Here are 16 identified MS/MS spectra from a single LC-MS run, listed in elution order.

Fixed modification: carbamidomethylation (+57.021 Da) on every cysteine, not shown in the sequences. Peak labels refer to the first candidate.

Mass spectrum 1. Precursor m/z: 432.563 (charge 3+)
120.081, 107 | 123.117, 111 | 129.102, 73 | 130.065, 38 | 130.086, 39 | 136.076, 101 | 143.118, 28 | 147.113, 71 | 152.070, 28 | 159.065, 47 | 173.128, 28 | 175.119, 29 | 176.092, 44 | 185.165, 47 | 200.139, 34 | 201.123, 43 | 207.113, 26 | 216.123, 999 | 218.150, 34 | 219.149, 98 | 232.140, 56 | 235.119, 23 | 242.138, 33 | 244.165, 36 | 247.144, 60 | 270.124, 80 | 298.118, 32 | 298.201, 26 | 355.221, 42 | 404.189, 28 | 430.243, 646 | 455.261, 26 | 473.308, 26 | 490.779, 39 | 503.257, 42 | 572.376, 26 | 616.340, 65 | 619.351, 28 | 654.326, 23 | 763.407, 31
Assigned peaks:
y1	147.113
y2	218.150
y5	473.308
y6	572.376
y7++	355.221
y9++	455.261
y10++	490.779
y1-H2O	129.102
y1-NH3	130.086
y2-H2O	200.139
y2-NH3	201.123
b2-H2O	298.118
Call: EWAAEHVVGVAK
Probability correct: 0.90
PTMs: none
Chemical formula: C59H90N16O17
Calculated monoisotopic mass: 1294.6670 Da

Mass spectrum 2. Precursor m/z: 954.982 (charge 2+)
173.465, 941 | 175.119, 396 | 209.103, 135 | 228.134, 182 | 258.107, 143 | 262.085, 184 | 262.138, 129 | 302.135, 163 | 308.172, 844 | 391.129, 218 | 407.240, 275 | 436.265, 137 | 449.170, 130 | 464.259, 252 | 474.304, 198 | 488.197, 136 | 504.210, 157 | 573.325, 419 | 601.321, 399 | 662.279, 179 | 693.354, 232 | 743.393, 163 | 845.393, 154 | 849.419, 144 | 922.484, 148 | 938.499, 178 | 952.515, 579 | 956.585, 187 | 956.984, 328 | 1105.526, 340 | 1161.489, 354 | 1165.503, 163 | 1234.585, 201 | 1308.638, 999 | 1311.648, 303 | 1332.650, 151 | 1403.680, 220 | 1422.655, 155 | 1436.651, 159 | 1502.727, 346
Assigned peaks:
y1	175.119
y4	474.304
y12	1308.638
y14	1502.727
b3	308.172
b4	407.240
b5	464.259
b6	601.321
a5	436.265
a6	573.325
Call: GLHVGHPEGYTATDIVSR
Probability correct: 0.90
PTMs: none
Chemical formula: C83H129N25O27
Calculated monoisotopic mass: 1907.9490 Da

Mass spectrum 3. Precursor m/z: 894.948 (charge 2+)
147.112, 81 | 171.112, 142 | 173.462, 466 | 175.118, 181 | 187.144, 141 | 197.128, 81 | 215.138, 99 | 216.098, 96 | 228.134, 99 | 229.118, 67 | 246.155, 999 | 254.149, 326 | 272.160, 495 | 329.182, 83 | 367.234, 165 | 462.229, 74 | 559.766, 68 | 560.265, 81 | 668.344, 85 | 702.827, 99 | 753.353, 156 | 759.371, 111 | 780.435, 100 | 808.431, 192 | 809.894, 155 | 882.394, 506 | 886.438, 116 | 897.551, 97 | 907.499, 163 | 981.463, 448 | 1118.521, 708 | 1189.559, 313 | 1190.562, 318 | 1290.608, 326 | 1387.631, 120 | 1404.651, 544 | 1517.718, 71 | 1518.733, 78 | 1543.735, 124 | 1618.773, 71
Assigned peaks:
y1	175.118
y2	246.155
y4	462.229
y6	753.353
y7	882.394
y8	981.463
y9	1118.521
y9++	559.766
y10	1189.559
y11	1290.608
y12	1404.651
y12++	702.827
y13++	759.371
y14	1618.773
y14++	809.894
b2	171.112
b3	272.160
b8	808.431
b9	907.499
b14	1543.735
y12-NH3	1387.631
b3-H2O	254.149
b4-H2O	367.234
a8	780.435
p-NH3++	886.438
int(IT-CO)	187.144
int(IT-H2O)	197.128
int(IT)	215.138
int(NT)	216.098
int(IN)	228.134
int(VE)	229.118
int(TIN)	329.182
y9++ iso1	560.265
y10 iso1	1190.562
Call: GITINTAHVEYQTDAR
Probability correct: 0.99
PTMs: none
Chemical formula: C76H121N23O27
Calculated monoisotopic mass: 1787.8802 Da

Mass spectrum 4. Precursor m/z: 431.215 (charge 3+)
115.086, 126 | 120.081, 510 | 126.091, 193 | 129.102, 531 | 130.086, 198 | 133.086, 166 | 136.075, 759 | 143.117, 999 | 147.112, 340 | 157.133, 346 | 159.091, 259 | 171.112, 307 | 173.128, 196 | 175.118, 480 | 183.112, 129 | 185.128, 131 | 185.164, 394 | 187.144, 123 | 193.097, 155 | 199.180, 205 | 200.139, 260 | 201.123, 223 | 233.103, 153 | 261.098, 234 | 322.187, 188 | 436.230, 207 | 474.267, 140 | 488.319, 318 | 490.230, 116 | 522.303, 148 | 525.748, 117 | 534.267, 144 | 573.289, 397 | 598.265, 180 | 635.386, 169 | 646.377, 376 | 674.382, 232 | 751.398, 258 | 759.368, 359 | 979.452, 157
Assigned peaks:
y1	175.118
y2	322.187
y3	436.230
y4	573.289
y5	759.368
y7	979.452
y7++	490.230
y8++	525.748
b2	171.112
a2	143.117
imm F	120.081
imm Y	136.075
imm W	159.091
Call: AVAAGYWHNFR
Probability correct: 0.99
PTMs: none
Chemical formula: C61H82N18O14
Calculated monoisotopic mass: 1290.6258 Da

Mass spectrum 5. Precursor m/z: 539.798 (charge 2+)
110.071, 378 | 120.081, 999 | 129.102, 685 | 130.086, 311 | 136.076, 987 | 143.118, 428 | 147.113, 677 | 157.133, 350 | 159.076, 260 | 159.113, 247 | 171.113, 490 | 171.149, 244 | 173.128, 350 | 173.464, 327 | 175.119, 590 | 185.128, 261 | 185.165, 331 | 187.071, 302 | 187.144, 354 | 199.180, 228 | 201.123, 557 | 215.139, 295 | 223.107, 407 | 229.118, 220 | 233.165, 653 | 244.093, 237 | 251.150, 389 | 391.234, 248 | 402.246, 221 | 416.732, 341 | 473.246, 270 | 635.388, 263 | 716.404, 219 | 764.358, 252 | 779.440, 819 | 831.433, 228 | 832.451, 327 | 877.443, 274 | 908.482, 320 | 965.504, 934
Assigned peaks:
y1	175.119
y5	635.388
y7	779.440
y8	908.482
y9	965.504
b2	171.113
a2	143.118
int(GEG)	244.093
imm F	120.081
Call: LGEGSTFIVR
Probability correct: 0.99
PTMs: none
Chemical formula: C48H79N13O15
Calculated monoisotopic mass: 1077.5819 Da

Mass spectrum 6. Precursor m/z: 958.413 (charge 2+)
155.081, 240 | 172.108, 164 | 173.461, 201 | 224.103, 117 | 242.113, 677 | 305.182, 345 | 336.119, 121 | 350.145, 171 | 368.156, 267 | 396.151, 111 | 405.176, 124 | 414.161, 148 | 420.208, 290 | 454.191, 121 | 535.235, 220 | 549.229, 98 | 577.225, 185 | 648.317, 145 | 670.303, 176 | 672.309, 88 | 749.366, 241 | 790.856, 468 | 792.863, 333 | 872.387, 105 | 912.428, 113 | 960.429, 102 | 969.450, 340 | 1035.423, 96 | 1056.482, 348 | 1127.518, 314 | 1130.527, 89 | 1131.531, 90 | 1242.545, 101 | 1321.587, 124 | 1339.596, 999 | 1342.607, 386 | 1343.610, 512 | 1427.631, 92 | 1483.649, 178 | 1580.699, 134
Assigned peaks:
y3	305.182
y4	420.208
y5	535.235
y6	648.317
y7	749.366
y8	912.428
y9	969.450
y10	1056.482
y11	1127.518
y12	1242.545
y13	1339.596
y13++	670.303
y15	1483.649
y16	1580.699
y16++	790.856
y17++	872.387
b3	336.119
b6	577.225
y13-H2O	1321.587
a6	549.229
int(PG)	155.081
int(PGS-H2O)	224.103
int(PGS)	242.113
int(YPGS)	405.176
int(PGSPD)	454.191
Call: GDYPGSPDASGYTLDDGTK
Probability correct: 0.99
PTMs: none
Chemical formula: C81H118N20O34
Calculated monoisotopic mass: 1914.8119 Da

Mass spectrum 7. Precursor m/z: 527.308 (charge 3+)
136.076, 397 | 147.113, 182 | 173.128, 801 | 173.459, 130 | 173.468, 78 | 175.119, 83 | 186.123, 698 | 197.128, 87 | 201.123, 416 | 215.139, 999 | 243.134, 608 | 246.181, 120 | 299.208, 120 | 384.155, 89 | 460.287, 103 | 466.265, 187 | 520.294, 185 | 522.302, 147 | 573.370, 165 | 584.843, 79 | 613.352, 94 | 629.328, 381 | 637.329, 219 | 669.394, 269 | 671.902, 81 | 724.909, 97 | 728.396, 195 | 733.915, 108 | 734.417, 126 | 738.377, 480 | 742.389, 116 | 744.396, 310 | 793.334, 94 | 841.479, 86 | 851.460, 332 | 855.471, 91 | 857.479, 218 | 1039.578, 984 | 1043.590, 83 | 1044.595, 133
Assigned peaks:
y1	147.113
y2	246.181
y4	466.265
y5	629.328
y6	728.396
y7	841.479
y9	1039.578
y9++	520.294
y12++	669.394
y13++	733.915
b2	243.134
y13-H2O++	724.909
a2	215.139
int(GK)	186.123
int(IGK)	299.208
int(YGY)	384.155
imm Y	136.076
y13++ iso1	734.417
Call: LEIGKPTLVYGYVK
Probability correct: 0.99
PTMs: none
Chemical formula: C76H122N16O20
Calculated monoisotopic mass: 1578.9021 Da

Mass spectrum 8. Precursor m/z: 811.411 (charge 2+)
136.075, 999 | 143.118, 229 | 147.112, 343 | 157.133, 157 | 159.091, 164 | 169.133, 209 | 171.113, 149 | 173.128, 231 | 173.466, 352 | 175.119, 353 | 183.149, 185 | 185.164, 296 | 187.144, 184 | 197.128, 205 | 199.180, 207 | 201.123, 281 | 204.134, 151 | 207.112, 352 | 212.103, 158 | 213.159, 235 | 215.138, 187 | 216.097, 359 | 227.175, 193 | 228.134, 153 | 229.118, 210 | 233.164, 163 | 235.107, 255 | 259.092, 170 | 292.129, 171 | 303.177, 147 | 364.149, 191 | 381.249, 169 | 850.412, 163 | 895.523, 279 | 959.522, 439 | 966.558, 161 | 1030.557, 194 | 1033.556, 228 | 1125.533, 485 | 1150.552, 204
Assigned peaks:
y1	147.112
y9	959.522
y10	1030.557
b2	235.107
b3	364.149
y2-NH3	201.123
y9-CH4SO	895.523
y10-CH4SO	966.558
a2	207.112
int(VAPI)	381.249
imm Y	136.075
Call: AYEEVAPILEAM(ox)AAK
Probability correct: 0.90
PTMs: oxidation on M12
Chemical formula: C72H116N16O24S
Calculated monoisotopic mass: 1620.8069 Da

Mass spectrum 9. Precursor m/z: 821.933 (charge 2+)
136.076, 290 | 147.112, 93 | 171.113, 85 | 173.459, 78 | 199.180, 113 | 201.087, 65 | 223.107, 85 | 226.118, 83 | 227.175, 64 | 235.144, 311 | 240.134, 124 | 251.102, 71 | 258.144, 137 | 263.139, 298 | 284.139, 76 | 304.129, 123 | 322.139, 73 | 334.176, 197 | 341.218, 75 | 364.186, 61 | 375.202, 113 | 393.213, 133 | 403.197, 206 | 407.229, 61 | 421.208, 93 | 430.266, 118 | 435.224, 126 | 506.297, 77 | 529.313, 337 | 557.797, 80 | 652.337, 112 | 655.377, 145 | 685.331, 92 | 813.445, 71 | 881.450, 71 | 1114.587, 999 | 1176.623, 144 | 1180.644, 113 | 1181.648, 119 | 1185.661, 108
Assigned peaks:
y1	147.112
y4	529.313
y10	1180.644
b2	263.139
b3	334.176
a2	235.144
int(PQAQNI)	652.337
imm Y	136.076
y10 iso1	1181.648
Call: VYAEPQAQNIPWVK
Probability correct: 0.90
PTMs: none
Chemical formula: C77H115N19O21
Calculated monoisotopic mass: 1641.8515 Da

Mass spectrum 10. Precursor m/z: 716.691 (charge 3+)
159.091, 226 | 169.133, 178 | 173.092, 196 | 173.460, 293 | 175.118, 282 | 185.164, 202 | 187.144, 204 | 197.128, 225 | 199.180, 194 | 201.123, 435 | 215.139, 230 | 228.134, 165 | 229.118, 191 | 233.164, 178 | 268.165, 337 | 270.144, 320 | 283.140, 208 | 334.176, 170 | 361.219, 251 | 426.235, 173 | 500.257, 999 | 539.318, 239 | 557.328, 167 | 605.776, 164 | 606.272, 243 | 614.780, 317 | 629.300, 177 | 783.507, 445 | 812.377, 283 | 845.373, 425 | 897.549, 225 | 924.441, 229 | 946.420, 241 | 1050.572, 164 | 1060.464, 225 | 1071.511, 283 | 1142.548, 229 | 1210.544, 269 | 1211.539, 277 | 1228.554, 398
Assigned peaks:
y1	175.118
y4	500.257
y5	629.300
y7	845.373
y8	946.420
y9	1060.464
y11	1228.554
y11++	614.780
b2	173.092
b6	557.328
y11-H2O	1210.544
y11-H2O++	605.776
y11-NH3++	606.272
b3-H2O	268.165
b5-H2O	426.235
b6-H2O	539.318
int(TL-CO)	187.144
int(TL-H2O)	197.128
int(IS)	201.123
int(TL)	215.139
int(PAN)	283.140
y11-H2O iso1	1211.539
Call: ATLTGLISYPANTESEPNNR
Probability correct: 0.90
PTMs: none
Chemical formula: C91H146N26O34
Calculated monoisotopic mass: 2147.0495 Da

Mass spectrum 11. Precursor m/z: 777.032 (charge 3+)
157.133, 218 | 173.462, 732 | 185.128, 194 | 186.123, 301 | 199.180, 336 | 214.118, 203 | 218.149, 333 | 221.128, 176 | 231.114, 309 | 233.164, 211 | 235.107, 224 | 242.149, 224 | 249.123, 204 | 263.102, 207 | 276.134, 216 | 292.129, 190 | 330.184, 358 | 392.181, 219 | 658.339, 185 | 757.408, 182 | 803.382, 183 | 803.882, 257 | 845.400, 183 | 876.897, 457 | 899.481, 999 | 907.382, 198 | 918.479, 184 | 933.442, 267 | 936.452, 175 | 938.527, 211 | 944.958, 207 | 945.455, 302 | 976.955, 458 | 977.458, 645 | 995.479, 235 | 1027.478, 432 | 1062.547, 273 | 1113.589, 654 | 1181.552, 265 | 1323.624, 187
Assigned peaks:
y2	218.149
y8	899.481
y9	1062.547
y14++	803.382
y15++	876.897
y16++	933.442
y17++	976.955
y18++	1027.478
b3	276.134
y17-CH4SO++	944.958
y18-CH4SO++	995.479
y14++ iso1	803.882
y17-CH4SO++ iso1	945.455
y17++ iso1	977.458
Call: AGFTSIM(ox)FDGSHYPIEENVAK
Probability correct: 0.90
PTMs: oxidation on M7
Chemical formula: C104H153N25O34S
Calculated monoisotopic mass: 2328.0732 Da

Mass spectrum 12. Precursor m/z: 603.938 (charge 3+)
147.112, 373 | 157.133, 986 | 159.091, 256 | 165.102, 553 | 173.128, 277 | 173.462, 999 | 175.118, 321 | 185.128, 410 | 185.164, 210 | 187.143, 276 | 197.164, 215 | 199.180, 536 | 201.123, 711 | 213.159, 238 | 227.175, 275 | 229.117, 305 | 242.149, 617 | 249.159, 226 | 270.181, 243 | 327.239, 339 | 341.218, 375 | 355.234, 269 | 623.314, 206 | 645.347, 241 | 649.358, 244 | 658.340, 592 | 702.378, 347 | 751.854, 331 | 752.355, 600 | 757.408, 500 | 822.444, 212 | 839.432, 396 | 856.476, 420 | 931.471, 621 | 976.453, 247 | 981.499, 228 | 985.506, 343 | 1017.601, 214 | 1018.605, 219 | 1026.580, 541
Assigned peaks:
y1	175.118
y6	702.378
y7	839.432
y13++	751.854
imm W	159.091
y13++ iso1	752.355
Call: FCSGADFWHVEGLER
Probability correct: 0.90
PTMs: only the fixed ones
Chemical formula: C81H112N22O24S
Calculated monoisotopic mass: 1808.7941 Da

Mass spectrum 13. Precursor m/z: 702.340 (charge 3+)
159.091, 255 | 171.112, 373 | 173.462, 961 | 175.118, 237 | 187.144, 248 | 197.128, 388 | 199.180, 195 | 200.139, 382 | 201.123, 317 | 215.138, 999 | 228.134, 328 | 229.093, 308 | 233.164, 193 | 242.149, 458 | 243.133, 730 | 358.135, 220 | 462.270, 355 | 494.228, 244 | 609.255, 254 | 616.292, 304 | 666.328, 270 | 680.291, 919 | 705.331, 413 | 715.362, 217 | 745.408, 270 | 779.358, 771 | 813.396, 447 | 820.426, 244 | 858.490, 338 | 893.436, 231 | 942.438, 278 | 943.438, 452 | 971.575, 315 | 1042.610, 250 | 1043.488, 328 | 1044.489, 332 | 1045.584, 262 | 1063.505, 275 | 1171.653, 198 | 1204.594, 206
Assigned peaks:
y4	494.228
y5	609.255
y6	680.291
y7	779.358
y10	1063.505
b2	171.112
b3	242.149
b10	943.438
y6-CH4SO	616.292
y7-CH4SO	715.362
Call: VAAISAGDEEVGNLVADAM(ox)EK
Probability correct: 0.90
PTMs: oxidation on M19
Chemical formula: C87H145N23O35S
Calculated monoisotopic mass: 2103.9994 Da

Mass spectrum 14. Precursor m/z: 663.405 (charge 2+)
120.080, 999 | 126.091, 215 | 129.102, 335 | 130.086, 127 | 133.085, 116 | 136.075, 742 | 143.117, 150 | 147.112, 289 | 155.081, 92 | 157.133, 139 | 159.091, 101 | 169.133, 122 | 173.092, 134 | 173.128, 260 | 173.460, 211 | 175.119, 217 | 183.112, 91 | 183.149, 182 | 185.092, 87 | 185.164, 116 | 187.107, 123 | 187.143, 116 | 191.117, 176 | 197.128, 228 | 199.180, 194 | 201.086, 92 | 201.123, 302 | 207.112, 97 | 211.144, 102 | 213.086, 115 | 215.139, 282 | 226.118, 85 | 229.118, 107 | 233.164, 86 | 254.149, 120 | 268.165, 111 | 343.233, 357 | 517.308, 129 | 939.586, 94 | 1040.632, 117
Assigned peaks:
y1	147.112
y3	343.233
y9	939.586
y10	1040.632
b2	173.092
y1-H2O	129.102
y1-NH3	130.086
b2-H2O	155.081
b3-H2O	268.165
Call: ATITGLVLDVPVK
Probability correct: 0.90
PTMs: none
Chemical formula: C61H108N14O18
Calculated monoisotopic mass: 1324.7966 Da

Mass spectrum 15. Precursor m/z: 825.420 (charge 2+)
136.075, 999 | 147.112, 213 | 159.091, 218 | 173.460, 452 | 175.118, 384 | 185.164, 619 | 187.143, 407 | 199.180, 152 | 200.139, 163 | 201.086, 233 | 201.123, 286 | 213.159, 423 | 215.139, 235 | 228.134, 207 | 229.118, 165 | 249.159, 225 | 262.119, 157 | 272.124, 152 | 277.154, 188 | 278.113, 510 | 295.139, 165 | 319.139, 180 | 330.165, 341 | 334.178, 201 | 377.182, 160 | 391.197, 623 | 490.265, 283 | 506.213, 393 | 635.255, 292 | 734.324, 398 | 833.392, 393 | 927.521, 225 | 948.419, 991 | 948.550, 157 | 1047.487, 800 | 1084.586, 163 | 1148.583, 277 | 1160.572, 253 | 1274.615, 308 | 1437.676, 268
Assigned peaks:
y1	175.118
y4	506.213
y5	635.255
y6	734.324
y7	833.392
y8	948.419
y9	1047.487
y10	1160.572
y11	1274.615
y12	1437.676
b2	213.159
b4	490.265
a2	185.164
int(NL-CO)	200.139
int(VE-CO)	201.123
int(NL)	228.134
int(VE)	229.118
int(YN)	278.113
int(VYN)	377.182
int(YNL)	391.197
imm Y	136.075
Call: IVYNLVDVVEGNCR
Probability correct: 0.99
PTMs: only the fixed ones
Chemical formula: C71H116N20O23S
Calculated monoisotopic mass: 1648.8243 Da

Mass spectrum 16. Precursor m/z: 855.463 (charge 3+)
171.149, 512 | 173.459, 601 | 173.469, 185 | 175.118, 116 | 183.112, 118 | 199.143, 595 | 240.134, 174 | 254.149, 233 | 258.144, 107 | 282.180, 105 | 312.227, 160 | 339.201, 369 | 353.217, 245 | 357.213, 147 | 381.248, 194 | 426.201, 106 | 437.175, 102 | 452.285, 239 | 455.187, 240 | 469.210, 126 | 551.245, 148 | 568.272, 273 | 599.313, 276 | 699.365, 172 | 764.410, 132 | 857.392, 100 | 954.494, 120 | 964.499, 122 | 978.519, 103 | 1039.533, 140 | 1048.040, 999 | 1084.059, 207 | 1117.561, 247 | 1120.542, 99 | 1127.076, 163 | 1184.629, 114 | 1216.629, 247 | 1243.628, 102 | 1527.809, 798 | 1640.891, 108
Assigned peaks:
y8	954.494
y9	1117.561
y10	1216.629
y13	1527.809
y13++	764.410
y14	1640.891
y19++	1048.040
y21++	1127.076
b2	199.143
b3	312.227
y19-NH3++	1039.533
b4-H2O	381.248
b5-H2O	452.285
a2	171.149
int(APA)	240.134
int(PAGND)	455.187
int(PAGNDL)	568.272
Call: VVISAPAGNDLPTIVYNVNHETLK
Probability correct: 0.90
PTMs: none
Chemical formula: C115H186N30O36
Calculated monoisotopic mass: 2563.3646 Da

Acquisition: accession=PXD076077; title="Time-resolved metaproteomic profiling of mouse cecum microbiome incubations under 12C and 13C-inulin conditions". Digestion: trypsin. Measured on Orbitrap Fusion (HCD).